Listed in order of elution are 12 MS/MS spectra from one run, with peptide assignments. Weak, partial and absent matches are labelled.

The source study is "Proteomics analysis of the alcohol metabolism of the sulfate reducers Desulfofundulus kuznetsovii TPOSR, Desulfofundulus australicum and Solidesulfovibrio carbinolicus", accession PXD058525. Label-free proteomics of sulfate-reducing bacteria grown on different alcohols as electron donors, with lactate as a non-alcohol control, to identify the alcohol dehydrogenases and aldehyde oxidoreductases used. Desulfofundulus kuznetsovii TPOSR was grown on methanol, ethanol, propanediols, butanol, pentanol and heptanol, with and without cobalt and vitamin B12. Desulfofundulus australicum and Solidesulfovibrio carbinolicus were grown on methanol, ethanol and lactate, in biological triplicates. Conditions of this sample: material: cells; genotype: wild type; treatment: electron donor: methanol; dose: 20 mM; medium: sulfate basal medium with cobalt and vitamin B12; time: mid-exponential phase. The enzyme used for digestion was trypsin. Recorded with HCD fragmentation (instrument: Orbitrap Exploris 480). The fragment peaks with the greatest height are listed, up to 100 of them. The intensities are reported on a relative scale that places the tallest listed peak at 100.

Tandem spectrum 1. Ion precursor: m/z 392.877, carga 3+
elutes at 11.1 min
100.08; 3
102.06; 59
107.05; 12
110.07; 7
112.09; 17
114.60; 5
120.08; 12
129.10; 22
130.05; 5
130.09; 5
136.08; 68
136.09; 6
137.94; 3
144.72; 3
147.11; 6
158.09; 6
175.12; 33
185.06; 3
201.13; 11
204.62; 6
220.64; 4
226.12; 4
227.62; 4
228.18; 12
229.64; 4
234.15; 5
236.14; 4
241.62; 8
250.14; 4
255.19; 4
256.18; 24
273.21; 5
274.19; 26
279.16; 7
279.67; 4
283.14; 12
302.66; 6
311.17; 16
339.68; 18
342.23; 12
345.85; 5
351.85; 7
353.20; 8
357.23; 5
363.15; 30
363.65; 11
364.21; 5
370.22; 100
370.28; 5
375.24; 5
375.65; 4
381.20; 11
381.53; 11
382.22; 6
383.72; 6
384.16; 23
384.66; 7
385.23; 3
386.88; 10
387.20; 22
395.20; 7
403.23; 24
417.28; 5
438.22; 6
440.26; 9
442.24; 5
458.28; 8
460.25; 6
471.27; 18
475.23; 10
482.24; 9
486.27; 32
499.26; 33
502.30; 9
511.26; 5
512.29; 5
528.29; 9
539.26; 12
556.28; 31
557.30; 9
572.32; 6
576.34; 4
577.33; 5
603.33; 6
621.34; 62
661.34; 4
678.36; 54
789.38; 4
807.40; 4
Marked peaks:
imm(E) 102.06
imm(R-NH3) 112.09
b2-NH3 2+ 120.08
imm(Y) 136.08
y1-NH3 158.09
y1 175.12
y4-H2O 2+ 220.64
a2 228.18
y4 2+ 229.64
b4-NH3 2+ 241.62
b4 2+ 250.14
b2 256.18
y2 274.19
y5-NH3 2+ 302.66
y5 2+ 311.17
y6 2+ 339.68
a3 342.23
b3-NH3 353.20
y3-H2O 357.23
b3 370.22
y3 375.24
precursor-H2O 3+ 386.88
precursor-NH3 3+ 387.20
y7-H2O 2+ 395.20
y4-H2O 440.26
y4 458.28
a4 471.27
b4-NH3 482.24
b4 499.26
a5 528.29
b5-NH3 539.26
b5 556.28
y5-H2O 603.33
y5 621.34
y6-NH3 661.34
y6 678.36
y7-H2O 789.38
y7 807.40
Call: RVNEGYT(-h2o)TVR
Conf.: 55%
Could also be: RVNEGYTT(-h2o)VR [35%]
Positional isomers that this scan does not fully resolve.

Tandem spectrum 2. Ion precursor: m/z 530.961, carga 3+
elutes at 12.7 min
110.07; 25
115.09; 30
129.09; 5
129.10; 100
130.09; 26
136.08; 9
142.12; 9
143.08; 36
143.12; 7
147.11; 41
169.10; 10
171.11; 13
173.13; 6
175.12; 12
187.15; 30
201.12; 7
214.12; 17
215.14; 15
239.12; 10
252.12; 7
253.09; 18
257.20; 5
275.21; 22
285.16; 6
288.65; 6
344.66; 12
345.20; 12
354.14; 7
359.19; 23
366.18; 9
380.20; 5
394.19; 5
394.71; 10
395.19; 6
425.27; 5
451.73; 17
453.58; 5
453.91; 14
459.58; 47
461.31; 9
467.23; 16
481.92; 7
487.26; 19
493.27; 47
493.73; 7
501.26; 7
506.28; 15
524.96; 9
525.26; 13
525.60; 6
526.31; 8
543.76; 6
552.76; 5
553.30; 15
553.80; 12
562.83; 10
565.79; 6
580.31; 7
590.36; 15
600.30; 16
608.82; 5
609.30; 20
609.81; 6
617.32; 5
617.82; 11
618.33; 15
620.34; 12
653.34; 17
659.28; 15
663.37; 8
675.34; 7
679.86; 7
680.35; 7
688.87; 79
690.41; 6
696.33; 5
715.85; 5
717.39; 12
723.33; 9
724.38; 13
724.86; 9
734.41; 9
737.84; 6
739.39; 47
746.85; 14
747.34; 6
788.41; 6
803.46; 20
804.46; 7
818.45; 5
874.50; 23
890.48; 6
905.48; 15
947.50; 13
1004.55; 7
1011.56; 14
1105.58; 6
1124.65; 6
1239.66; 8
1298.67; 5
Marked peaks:
imm(H) 110.07
y1-H2O 129.10
y1-NH3 130.09
y1 147.11
a2 187.15
internal-NV 214.12
b2 215.14
internal-TH 239.12
internal-HD 253.09
y2-H2O 257.20
y2 275.21
internal-ANV 285.16
internal-THD 354.14
b6 2+ 359.19
internal-HDI 366.18
b7 2+ 394.71
b8 2+ 451.73
y12 3+ 459.58
y4 461.31
b4 467.23
y13 3+ 493.27
b9 2+ 501.26
y9 2+ 506.28
precursor-H2O 3+ 524.96
y10 2+ 562.83
b10 2+ 565.79
b5 580.31
y5 590.36
b11-H2O 2+ 600.30
b11 2+ 609.30
y11 2+ 620.34
y12-H2O 2+ 679.86
y12-NH3 2+ 680.35
y12 2+ 688.87
y13 2+ 739.39
b7 788.41
y7 803.46
y8 874.50
y9 1011.56
y10 1124.65
y11 1239.66
b12-H2O 1298.67
Call: ITHDIHANVESVKK
Conf.: 99%

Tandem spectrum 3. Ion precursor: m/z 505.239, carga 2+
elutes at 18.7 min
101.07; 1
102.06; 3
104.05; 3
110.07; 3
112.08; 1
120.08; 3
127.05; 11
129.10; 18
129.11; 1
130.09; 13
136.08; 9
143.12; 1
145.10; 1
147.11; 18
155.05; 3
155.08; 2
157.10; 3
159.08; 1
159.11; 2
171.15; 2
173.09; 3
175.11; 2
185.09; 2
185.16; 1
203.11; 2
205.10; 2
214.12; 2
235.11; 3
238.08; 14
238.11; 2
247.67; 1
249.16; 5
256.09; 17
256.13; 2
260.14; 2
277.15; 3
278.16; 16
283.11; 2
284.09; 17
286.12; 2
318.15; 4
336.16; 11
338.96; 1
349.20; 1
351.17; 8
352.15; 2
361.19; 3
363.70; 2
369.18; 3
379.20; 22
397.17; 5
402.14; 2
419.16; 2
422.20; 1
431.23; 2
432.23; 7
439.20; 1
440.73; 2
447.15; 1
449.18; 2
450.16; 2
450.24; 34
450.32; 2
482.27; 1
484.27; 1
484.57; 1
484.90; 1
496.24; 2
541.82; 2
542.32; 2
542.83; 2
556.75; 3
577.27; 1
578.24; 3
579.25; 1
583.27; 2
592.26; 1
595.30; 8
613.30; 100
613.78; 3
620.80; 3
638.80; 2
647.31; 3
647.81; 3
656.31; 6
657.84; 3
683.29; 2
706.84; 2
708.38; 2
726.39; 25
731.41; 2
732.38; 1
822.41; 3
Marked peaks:
imm(E) 102.06
imm(M) 104.05
a2 127.05
y1-H2O 129.10
y1-NH3 130.09
imm(Y) 136.08
internal-AT-CO 145.10
y1 147.11
b2 155.05
internal-AT-H2O 155.08
internal-AT 173.09
internal-YA 235.11
internal-IY-CO 249.16
a3 256.09
y2-H2O 260.14
internal-IY 277.15
y2 278.16
b3 284.09
internal-YAT-H2O 318.15
internal-YAT 336.16
y3-H2O 361.19
y6 2+ 363.70
a4 369.18
y3 379.20
b4 397.17
y4-H2O 432.23
y4 450.24
y5-H2O 595.30
y5 613.30
y6-H2O 708.38
y6 726.39
Call: N(-nh3)GEIYATMK
Conf.: 70%
Could also be: something else [30%]

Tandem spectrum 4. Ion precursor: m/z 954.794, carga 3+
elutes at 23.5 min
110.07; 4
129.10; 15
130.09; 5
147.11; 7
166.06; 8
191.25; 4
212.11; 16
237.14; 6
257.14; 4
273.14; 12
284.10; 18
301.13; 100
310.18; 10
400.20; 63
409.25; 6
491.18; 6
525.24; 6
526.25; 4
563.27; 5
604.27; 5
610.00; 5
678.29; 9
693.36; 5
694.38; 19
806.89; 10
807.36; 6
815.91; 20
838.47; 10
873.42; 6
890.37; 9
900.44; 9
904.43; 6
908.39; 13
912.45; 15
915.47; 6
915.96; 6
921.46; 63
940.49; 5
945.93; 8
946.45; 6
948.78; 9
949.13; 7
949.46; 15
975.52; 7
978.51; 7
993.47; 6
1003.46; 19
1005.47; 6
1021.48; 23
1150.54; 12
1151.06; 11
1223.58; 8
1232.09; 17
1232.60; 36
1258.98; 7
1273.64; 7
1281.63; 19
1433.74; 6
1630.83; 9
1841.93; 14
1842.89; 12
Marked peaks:
imm(H) 110.07
y1-H2O 129.10
y1-NH3 130.09
y1 147.11
internal-PN 212.11
internal-HV 237.14
a2 273.14
b2 301.13
y2 310.18
b3 400.20
y3 409.25
internal-PNPTD 525.24
b4 563.27
b5 678.29
y6 694.38
y14-H2O 2+ 806.89
y14 2+ 815.91
b7-H2O 890.37
y23 3+ 900.44
b7 908.39
y16-H2O 2+ 912.45
y16 2+ 921.46
precursor-H2O 3+ 948.78
precursor-NH3 3+ 949.13
precursor-NH3 3+ M+1 949.46
y8 975.52
a8 993.47
b8-H2O 1003.46
b8 1021.48
y20 2+ 1150.54
y21-NH3 2+ 1223.58
y21 2+ 1232.09
y22 2+ 1281.63
y14 1630.83
y16 1841.93
Call: YHVYDETIPNPTDENVH(ox)KGVEVYK
Conf.: 60%
Could also be: something else [40%]

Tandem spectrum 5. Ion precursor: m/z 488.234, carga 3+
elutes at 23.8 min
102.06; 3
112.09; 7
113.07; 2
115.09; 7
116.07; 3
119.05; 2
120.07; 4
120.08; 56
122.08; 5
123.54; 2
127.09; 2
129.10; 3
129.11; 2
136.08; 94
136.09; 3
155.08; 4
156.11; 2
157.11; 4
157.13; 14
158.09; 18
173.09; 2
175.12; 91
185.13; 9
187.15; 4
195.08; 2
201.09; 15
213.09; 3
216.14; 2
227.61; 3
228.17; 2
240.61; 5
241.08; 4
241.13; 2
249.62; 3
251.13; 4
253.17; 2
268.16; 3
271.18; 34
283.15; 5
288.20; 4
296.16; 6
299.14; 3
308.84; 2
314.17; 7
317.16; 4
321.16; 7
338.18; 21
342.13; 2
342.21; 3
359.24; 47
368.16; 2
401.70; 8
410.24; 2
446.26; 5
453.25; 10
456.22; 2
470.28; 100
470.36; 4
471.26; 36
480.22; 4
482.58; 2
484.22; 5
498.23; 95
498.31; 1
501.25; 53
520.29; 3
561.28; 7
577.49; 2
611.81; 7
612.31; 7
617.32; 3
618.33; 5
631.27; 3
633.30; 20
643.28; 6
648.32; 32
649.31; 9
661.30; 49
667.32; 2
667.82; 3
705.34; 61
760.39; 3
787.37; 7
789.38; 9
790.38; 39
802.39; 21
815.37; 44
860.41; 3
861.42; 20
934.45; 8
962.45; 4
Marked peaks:
a1 102.06
imm(R-NH3) 112.09
imm(F) 120.08
internal-PG-CO 127.09
imm(R) 129.11
imm(Y) 136.08
internal-PG 155.08
y1-H2O 157.11
y1-NH3 158.09
y1 175.12
a2 213.09
b4-H2O 2+ 240.61
b2 241.08
b4 2+ 249.62
y3 2+ 251.13
y2-NH3 321.16
y2 338.18
b3 342.13
internal-GFY 368.16
y6 2+ 401.70
b4-H2O 480.22
y3-NH3 484.22
b4 498.23
y3 501.25
y8 2+ 561.28
y9 2+ 611.81
y9 2+ M+1 612.31
a5 633.30
b5-H2O 643.28
y4 648.32
b5 661.30
y10 2+ 667.32
y10 2+ M+1 667.82
y5 705.34
y6 802.39
b7 815.37
a8 934.45
b8 962.45
Call: EE(-h2o)TRYPGFYYR
Conf.: 70%
Could also be: EET(-h2o)RYPGFYYR [10%]; E(-h2o)ETRYPGFYYR [10%]
Positional isomers that this scan does not fully resolve.

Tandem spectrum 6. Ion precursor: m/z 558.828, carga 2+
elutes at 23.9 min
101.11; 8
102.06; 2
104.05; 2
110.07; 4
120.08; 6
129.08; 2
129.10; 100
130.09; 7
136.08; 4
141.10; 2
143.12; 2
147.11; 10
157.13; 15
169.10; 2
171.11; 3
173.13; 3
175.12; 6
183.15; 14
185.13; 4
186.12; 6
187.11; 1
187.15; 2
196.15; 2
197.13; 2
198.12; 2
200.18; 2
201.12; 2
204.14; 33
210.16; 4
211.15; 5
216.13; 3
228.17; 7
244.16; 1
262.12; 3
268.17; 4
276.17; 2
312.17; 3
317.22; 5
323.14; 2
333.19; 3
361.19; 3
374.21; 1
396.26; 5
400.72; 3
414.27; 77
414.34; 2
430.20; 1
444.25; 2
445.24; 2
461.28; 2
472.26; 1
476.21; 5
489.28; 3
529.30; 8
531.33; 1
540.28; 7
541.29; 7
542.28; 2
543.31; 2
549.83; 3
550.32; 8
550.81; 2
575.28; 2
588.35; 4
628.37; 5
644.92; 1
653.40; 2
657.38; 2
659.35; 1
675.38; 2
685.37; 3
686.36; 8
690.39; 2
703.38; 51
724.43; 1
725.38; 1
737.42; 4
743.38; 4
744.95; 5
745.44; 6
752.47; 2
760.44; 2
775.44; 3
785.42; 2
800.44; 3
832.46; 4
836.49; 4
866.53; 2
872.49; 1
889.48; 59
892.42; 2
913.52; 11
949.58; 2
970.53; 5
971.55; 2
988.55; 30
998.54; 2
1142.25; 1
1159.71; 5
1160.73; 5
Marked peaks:
a1 101.11
imm(F) 120.08
y1-H2O 129.10
y1-NH3 130.09
internal-LG-CO 143.12
y1 147.11
internal-LG 171.11
y2-H2O 186.12
y2-NH3 187.11
a2 200.18
y2 204.14
b2-H2O 210.16
b2-NH3 211.15
b2 228.17
internal-GGF 262.12
b3-NH3 268.17
y3 317.22
internal-VGGF 361.19
y4-H2O 396.26
b8 2+ 400.72
y4 414.27
y9 2+ 445.24
b5-NH3 472.26
b5 489.28
y5 529.30
precursor-H2O 2+ 549.83
precursor-NH3 2+ 550.32
b6 588.35
y6 628.37
a7 675.38
b7-H2O 685.37
b7-NH3 686.36
b7 703.38
y7 775.44
b8 800.44
y8 832.46
y9 889.48
b9 913.52
b10 970.53
y10 988.55
Call: KVGGFVDPLGK
Conf.: 99%

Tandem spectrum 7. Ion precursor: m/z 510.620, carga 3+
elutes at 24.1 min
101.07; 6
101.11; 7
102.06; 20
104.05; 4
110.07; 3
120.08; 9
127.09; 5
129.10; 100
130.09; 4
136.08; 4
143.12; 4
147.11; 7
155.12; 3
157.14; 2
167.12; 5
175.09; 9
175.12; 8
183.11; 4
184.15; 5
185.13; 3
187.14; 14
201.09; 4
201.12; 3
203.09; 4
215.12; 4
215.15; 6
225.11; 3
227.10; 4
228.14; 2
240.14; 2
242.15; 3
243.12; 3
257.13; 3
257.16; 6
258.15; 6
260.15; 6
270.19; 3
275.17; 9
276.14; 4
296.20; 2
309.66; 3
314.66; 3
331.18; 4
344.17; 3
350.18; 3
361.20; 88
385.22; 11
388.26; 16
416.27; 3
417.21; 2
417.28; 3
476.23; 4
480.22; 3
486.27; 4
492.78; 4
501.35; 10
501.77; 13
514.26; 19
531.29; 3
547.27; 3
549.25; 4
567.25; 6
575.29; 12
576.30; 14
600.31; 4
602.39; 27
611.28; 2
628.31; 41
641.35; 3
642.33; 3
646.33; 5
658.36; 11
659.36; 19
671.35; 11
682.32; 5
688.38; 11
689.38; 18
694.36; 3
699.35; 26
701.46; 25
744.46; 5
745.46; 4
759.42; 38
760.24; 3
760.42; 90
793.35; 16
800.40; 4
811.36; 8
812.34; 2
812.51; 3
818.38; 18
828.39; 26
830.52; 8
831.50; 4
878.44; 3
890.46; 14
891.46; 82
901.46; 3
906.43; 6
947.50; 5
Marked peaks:
imm(Q) 101.07
imm(K) 101.11
imm(E) 102.06
b2-NH3 2+ 127.09
y1-H2O 129.10
y1-NH3 130.09
y1 147.11
y2-H2O 257.16
y2-NH3 258.15
b2 270.19
y2 275.17
b5 2+ 314.66
b6 2+ 350.18
b3 385.22
y3 388.26
a4 486.27
y4 501.35
b4 514.26
a5 600.31
y5 602.39
b5-NH3 611.28
b5 628.31
a6 671.35
b6-NH3 682.32
b6 699.35
y6 701.46
a7 800.40
b7-NH3 811.36
b7 828.39
Call: RLDENAEVTLLQK via the M+1 peak
Conf.: 99%

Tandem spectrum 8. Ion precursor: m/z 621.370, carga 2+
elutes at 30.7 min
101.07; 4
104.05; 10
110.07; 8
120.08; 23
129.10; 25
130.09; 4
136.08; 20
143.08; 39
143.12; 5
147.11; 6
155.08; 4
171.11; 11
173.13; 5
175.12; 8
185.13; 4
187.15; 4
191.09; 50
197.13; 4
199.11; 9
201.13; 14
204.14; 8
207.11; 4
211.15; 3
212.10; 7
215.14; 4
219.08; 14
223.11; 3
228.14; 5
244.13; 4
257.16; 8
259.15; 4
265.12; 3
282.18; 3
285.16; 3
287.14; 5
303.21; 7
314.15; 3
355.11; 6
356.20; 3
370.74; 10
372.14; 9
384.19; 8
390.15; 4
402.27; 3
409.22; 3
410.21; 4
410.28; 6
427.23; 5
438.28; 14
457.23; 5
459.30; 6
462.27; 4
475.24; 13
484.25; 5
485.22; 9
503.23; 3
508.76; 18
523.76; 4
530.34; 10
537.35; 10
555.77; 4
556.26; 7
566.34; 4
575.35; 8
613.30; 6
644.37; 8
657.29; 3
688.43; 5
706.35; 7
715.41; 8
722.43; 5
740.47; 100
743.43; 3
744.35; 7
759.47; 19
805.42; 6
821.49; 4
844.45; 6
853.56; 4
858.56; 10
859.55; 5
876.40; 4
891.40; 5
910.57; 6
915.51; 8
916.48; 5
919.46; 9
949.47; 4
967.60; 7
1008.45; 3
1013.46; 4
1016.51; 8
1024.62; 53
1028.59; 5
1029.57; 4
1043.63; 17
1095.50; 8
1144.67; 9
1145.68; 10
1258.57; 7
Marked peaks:
imm(Q) 101.07
a2 171.11
y1 175.12
b2 199.11
a3 228.14
a4 356.20
b4 384.19
y4 462.27
y5 575.35
y6 688.43
y7 759.47
y10 1043.63
y11 1144.67
y11 M+1 1145.68
Call: PTGQVALLSSLR
Conf.: 90%

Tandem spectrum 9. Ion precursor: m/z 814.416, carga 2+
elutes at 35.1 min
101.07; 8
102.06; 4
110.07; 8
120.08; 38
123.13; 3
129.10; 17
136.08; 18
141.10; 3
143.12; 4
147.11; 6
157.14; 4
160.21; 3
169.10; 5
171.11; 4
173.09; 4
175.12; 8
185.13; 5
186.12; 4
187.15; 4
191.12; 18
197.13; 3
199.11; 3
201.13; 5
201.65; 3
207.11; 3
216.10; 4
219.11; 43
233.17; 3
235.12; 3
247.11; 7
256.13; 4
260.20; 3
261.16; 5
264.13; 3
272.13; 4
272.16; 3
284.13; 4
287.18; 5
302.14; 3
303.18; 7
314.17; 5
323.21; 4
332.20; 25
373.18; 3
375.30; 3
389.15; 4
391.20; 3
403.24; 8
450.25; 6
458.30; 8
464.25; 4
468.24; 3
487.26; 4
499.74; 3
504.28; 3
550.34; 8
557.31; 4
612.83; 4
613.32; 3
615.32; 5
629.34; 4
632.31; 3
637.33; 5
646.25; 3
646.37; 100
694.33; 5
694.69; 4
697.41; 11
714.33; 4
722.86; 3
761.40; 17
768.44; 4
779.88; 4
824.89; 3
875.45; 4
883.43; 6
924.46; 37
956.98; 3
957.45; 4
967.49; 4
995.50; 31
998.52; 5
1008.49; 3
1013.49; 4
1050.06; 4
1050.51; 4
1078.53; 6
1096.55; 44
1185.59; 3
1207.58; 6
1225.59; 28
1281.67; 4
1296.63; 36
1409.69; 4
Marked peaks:
imm(E) 102.06
imm(F) 120.08
imm(Y) 136.08
internal-IA-CO 157.14
internal-TA 173.09
y1 175.12
internal-IA 185.13
a2 191.12
internal-PV 197.13
b2 219.11
internal-FI-CO 233.17
internal-FI 261.16
internal-AET-H2O 284.13
internal-AET 302.14
y3 303.18
internal-IAE 314.17
b3 332.20
b4 403.24
y4 450.25
b6-H2O 615.32
y6-NH3 629.34
y6 646.37
y7 761.40
y8 924.46
y9 995.50
y10-H2O 1078.53
y10 1096.55
y11-H2O 1207.58
y11 1225.59
y12 1296.63
Call: AFIAETAYDPVFGAR
Conf.: 99%

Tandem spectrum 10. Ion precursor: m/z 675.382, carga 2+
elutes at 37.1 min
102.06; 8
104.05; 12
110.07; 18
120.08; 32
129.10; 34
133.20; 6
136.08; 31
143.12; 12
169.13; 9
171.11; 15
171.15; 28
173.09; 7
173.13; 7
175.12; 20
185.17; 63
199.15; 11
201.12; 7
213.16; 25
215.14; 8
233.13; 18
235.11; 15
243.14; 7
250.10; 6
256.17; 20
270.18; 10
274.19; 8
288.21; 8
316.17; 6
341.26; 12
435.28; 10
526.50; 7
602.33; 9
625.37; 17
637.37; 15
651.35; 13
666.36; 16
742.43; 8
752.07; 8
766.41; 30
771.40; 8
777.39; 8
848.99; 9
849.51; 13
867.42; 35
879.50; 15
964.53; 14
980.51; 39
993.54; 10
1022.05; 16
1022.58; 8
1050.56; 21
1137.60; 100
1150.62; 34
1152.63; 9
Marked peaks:
imm(F) 120.08
a2 171.15
y1 175.12
b2 199.15
b3 256.17
internal-VGI 270.18
y3 435.28
y5 651.35
precursor-NH3 2+ 666.36
y7 867.42
y8 980.51
y10 1150.62
Call: VVGIITDTDIFR via the M+1 peak
Conf.: 99%

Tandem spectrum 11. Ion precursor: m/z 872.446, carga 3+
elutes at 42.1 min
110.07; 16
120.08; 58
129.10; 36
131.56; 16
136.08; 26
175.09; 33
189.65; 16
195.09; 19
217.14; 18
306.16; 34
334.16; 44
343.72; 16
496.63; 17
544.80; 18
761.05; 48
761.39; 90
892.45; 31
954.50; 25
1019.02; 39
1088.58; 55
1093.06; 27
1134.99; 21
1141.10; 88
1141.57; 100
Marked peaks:
imm(F) 120.08
imm(Y) 136.08
a2 306.16
b2 334.16
y10 2+ 544.80
y20 3+ 761.05
y20 3+ M+1 761.39
y8 892.45
y17 2+ 954.50
y18 2+ 1019.02
y10 1088.58
y20 2+ 1141.10
Call: FWPFEYVDEKGKPVGFDVDIAR via the M+1 peak
Conf.: 60%
Could also be: something else [40%]

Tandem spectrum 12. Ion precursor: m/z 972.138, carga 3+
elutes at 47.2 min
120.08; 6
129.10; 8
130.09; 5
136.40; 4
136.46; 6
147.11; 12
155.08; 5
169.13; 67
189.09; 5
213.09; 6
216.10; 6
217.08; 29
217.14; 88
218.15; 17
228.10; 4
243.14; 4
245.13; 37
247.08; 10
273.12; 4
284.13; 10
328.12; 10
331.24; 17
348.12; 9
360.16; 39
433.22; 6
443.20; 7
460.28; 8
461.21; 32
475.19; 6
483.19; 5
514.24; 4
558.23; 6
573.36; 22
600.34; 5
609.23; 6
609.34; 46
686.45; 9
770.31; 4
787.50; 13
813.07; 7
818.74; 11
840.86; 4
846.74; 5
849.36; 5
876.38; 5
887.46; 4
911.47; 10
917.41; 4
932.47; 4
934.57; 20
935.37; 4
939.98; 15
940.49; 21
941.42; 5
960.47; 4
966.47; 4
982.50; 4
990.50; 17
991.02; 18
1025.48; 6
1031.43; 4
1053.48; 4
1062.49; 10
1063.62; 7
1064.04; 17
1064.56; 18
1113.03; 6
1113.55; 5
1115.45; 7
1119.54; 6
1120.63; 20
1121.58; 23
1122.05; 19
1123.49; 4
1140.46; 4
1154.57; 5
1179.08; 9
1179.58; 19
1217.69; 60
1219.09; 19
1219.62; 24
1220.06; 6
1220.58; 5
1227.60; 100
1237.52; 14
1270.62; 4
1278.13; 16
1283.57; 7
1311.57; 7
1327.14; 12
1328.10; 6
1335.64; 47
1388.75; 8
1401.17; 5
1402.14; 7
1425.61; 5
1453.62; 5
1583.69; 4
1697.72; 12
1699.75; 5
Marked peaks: none
Call: none found